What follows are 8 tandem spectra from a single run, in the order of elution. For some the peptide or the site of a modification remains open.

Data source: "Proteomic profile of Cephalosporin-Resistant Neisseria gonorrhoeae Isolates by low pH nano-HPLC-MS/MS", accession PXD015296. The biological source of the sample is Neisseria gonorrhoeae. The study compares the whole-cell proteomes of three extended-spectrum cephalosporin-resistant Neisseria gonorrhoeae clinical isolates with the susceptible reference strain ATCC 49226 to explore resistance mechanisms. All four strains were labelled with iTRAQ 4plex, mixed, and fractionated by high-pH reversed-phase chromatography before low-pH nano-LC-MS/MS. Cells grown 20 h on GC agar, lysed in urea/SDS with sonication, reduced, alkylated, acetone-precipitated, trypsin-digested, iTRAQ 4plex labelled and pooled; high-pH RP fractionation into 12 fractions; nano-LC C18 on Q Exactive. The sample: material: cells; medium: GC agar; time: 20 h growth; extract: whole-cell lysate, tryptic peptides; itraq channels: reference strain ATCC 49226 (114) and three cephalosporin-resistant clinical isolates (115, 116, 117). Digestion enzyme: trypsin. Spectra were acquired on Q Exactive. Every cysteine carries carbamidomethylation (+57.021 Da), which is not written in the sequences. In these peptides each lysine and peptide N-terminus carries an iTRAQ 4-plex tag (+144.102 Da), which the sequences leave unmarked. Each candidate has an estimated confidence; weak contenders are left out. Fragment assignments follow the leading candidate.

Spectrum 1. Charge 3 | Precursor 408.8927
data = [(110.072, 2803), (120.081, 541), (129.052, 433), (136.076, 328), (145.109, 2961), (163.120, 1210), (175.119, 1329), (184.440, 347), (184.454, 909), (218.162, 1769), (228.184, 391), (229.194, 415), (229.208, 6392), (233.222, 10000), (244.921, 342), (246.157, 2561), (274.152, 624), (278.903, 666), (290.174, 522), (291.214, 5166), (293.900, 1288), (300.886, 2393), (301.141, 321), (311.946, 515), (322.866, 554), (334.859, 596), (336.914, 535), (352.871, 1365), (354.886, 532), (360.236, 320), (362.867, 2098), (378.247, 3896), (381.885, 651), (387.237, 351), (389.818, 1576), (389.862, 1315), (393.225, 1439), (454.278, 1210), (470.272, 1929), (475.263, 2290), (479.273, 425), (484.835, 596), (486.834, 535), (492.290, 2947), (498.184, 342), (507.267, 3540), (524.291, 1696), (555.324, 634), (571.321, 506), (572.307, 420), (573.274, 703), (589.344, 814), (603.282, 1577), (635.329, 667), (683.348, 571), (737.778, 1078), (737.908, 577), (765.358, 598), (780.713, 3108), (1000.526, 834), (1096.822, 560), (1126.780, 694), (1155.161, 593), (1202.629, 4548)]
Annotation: 291.21 y1; 378.25 y2; 492.29 y3; 589.34 y4; 246.16 b1; 393.23 b2; 507.27 b3; 635.33 b4; 360.24 y2-18; 475.26 y3-17; 218.16 a1; 479.27 a3; 120.08 imm(F); 145.11 intact tag
Suggested sequence: TFNQPNSK at M+1
Est. probability: 99%
Monoisotopic mass: 1222.6550 Da
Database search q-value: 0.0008

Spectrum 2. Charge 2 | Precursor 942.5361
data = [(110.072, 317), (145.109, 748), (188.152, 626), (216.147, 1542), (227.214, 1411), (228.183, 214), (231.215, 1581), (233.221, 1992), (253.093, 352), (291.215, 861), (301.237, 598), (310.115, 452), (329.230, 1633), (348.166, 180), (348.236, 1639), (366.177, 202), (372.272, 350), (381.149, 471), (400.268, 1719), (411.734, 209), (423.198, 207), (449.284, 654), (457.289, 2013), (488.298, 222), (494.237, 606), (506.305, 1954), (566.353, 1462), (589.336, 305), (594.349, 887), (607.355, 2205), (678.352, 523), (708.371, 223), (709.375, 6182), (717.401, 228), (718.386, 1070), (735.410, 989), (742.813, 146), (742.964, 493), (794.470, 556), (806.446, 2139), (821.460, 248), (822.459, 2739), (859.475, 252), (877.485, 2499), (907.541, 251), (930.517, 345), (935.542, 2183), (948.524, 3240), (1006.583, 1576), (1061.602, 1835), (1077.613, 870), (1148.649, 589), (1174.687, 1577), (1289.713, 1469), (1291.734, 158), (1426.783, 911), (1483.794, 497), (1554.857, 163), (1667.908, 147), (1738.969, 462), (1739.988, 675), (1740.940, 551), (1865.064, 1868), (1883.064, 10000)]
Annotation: 291.22 y1; 348.24 y2; 449.28 y3; 506.31 y4; 607.36 y5; 735.41 y6; 806.45 y7; 877.49 y8; 948.52 y9; 1061.60 y10; 1174.69 y11; 1289.71 y12; 1426.78 y13; 1483.79 y14; 1554.86 y15; 1667.91 y16; 216.15 b1; 329.23 b2; 400.27 b3; 457.29 b4; 594.35 b5; 709.38 b6; 822.46 b7; 935.54 b8; 1006.58 b9; 1077.61 b10; 1148.65 b11; 488.30 y4-18; 589.34 y5-18; 717.40 y6-18; 718.39 y6-17; 859.48 y8-18; 930.52 y9-18; 188.15 a1; 301.24 a2; 372.27 a3; 566.35 a5; 907.54 a8; 1883.06 parent; 253.09 int. HD; 310.12 int. GHD; 366.18 int. HDL; 381.15 int. AGHD; 423.20 int. GHDL; 110.07 imm(H); 145.11 intact tag
Suggested sequence: ALAGHDLLAAAQTGTGK at M+1
Est. probability: 99%
Monoisotopic mass: 1882.0516 Da
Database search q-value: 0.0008

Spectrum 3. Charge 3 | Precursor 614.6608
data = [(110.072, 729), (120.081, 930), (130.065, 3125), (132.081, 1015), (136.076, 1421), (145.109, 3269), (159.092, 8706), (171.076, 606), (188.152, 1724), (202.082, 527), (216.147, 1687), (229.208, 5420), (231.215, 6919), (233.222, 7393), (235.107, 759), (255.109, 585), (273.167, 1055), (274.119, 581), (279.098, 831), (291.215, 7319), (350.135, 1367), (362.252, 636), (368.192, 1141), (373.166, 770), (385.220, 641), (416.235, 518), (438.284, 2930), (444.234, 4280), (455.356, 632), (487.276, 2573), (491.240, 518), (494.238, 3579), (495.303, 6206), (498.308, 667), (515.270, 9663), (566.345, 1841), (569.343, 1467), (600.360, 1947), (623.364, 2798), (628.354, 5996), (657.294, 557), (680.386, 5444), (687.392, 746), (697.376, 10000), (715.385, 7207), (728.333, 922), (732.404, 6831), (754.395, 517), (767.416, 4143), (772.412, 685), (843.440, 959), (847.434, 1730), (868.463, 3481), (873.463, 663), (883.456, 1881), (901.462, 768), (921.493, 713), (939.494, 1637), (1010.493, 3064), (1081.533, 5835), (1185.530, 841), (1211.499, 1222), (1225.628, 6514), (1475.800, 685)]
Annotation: 291.22 y1; 438.28 y2; 495.30 y3; 566.35 y4; 623.36 y5; 680.39 y6; 767.42 y7; 868.46 y8; 939.49 y9; 273.17 b1; 444.23 b3; 515.27 b4; 628.35 b5; 715.39 b6; 901.46 b7; 921.49 y9-18; 697.38 b6-18; 883.46 b7-18; 416.24 a3; 487.28 a4; 600.36 a5; 687.39 a6; 202.08 int. SGG; 274.12 int. SW; 120.08 imm(F); 159.09 imm(W); 145.11 intact tag
Suggested sequence: QGNALSWATSGGAGFK at M+2
Est. probability: 99%
Monoisotopic mass: 1838.9519 Da
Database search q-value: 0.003

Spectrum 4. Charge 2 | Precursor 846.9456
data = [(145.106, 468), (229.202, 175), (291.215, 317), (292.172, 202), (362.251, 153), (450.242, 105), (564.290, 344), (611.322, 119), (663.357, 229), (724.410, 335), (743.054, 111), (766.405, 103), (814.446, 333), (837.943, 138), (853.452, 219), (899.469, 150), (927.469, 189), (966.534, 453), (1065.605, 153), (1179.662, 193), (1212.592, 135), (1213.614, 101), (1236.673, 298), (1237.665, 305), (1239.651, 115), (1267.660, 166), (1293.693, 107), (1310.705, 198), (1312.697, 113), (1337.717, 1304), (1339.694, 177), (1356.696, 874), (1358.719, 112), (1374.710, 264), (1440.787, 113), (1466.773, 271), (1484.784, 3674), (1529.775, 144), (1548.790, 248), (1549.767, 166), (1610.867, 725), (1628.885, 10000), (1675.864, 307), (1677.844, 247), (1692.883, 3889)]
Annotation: 291.22 y1; 362.25 y2; 292.17 b1; 450.24 b3; 564.29 b4; 663.36 b5; 927.47 b7; 853.45 y7-64; 966.53 y8-64; 1065.61 y9-64; 1236.67 y11-64; 1337.72 y12-64; 899.47 a7; 837.94 parent-18^2; 1692.88 parent
Suggested sequence: FTGNVLEISGM(+15.99)AK with a sodium ion in place of a proton (+21.982 Da) (unlocalised)
Est. probability: 40%

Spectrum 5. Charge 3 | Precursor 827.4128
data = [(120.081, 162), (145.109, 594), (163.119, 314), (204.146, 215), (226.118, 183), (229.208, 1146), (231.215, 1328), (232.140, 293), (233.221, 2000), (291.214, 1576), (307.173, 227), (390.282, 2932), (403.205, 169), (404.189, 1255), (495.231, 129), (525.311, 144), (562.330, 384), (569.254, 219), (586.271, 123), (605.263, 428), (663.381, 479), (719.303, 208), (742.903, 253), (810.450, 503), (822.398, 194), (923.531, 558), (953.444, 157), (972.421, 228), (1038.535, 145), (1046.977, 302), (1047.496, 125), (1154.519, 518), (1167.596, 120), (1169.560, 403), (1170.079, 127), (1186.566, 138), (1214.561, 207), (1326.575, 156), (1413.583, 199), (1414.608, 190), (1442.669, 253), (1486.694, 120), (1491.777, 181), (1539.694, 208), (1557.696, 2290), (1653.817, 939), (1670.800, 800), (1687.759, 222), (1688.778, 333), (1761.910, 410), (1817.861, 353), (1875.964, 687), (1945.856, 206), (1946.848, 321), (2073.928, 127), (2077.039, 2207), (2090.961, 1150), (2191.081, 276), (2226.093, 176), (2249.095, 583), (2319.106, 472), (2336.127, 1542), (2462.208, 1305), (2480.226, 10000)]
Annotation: 291.21 y1; 390.28 y2; 562.33 y4; 663.38 y5; 810.45 y6; 923.53 y7; 1167.60 y9; 1491.78 y12; 1761.91 y14; 1875.96 y15; 2077.04 y17; 2249.10 y19; 232.14 b1; 404.19 b3; 605.26 b5; 719.30 b6; 495.23 b8^2; 1214.56 b10; 1442.67 b12; 1557.70 b13; 1817.86 b15; 2090.96 b18; 972.42 b8-17; 1539.69 b13-18; 2073.93 b18-17; 204.15 a1; 1186.57 a10; 2480.23 parent; 226.12 int. PQ; 569.25 int. PQVED; 120.08 imm(F); 145.11 intact tag
Suggested sequence: SGN(+0.98)SNNNRPQVEDLFTGDVK
Est. probability: 65%
Could also be: SGNSN(+0.98)NNRPQVEDLFTGDVK, probability 25%
The doubt is over which residue is modified.

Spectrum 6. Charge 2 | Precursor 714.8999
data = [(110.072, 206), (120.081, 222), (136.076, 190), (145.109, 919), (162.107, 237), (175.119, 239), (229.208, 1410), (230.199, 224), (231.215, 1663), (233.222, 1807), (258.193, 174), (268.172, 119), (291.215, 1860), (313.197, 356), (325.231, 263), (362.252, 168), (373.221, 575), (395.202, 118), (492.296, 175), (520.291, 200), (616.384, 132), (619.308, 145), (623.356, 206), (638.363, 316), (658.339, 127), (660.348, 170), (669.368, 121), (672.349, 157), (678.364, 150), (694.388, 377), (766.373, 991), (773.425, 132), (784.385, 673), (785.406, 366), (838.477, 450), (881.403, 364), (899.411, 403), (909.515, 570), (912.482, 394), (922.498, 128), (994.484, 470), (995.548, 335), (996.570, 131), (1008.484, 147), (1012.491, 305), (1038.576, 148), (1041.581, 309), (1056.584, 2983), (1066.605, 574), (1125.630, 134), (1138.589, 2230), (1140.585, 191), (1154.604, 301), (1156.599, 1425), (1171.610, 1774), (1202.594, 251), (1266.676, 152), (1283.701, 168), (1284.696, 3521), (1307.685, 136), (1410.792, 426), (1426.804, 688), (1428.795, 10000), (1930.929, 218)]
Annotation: 291.22 y1; 638.36 y4; 838.48 y6; 909.52 y7; 1056.58 y8; 1171.61 y9; 258.19 b1; 373.22 b2; 520.29 b3; 678.36 b5; 1138.59 b9; 1038.58 y8-18; 660.35 b5-18; 230.20 a1; 492.30 a3; 1428.80 parent; 120.08 imm(F); 145.11 intact tag
Suggested sequence: IDFASLPLDK and a sodium ion in place of a proton (+21.982 Da), position not fixed by the fragments
Est. probability: 90%

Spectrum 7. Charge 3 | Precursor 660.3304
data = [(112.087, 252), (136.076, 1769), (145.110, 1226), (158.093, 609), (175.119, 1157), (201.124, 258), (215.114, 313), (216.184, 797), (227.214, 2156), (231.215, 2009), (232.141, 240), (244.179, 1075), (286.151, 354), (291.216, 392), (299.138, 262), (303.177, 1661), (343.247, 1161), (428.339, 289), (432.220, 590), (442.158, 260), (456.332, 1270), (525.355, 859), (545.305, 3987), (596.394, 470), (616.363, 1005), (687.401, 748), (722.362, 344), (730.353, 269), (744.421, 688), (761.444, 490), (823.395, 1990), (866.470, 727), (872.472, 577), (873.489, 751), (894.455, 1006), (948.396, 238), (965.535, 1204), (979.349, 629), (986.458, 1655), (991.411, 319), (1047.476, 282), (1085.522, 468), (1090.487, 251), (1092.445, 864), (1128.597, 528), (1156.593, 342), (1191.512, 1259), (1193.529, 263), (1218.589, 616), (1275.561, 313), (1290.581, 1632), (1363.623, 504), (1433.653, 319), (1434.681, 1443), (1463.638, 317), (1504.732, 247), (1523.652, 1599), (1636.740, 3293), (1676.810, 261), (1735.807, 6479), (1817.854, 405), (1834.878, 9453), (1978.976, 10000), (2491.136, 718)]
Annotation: none
Suggested sequence: unassigned

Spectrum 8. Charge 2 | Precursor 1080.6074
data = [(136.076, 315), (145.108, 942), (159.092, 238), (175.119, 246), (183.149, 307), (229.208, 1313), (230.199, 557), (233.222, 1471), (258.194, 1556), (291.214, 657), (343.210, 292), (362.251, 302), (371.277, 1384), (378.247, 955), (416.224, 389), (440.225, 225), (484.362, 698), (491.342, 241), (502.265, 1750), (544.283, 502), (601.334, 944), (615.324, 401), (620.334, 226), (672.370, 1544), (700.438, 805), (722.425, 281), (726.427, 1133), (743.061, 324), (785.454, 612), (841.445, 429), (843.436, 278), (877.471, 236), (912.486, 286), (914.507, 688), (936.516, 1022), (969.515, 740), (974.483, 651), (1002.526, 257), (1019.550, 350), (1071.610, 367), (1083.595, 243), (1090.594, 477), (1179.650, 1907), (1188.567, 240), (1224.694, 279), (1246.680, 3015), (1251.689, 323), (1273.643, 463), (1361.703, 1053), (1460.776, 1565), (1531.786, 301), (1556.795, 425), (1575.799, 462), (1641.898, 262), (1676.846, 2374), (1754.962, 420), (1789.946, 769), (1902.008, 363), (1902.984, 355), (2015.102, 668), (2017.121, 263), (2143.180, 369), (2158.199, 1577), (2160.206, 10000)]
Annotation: 291.21 y1; 378.25 y2; 1019.55 y7; 1090.59 y8; 1246.68 y10; 1361.70 y11; 1460.78 y12; 1575.80 y13; 1676.85 y14; 1789.95 y15; 258.19 b1; 371.28 b2; 484.36 b3; 700.44 b5; 1556.80 b13; 1002.53 y7-17; 615.32 y10-17^2; 230.20 a1; 2160.21 parent; 136.08 imm(Y); 145.11 intact tag
Suggested sequence: LIITDVDGVAYETLISK, carrying a sodium ion in place of a proton (+21.982 Da) at an undetermined site
Est. probability: 90%